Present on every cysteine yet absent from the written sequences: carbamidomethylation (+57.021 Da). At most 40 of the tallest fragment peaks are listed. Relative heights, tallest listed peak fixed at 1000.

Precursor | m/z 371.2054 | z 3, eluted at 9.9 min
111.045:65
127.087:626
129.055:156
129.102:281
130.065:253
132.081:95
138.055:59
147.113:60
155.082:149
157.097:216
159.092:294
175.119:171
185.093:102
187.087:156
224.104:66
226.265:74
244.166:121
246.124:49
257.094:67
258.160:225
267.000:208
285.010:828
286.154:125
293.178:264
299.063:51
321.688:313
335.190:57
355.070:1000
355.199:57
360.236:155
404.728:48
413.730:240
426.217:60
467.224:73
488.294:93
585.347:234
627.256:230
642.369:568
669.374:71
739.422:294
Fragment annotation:
ion	m/z
immonium W	159.092
y1	175.119
a2	258.160
b2	286.154
y5^2+	293.178
y6^2+	321.688
y3	360.236
y8-18^2+	404.728
y8^2+	413.730
y4	488.294
y5	585.347
y6	642.369
y7	739.422
ID: VWSPGPQGKR (99%)
Modified residues: none
Chemical formula: C50H78N16O13
Calculated mass: 1110.5934 Da
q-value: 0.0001
Precursor neutral mass: 1110.594 Da

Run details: The digest was prepared with trypsin. Acquired on Orbitrap Exploris 480.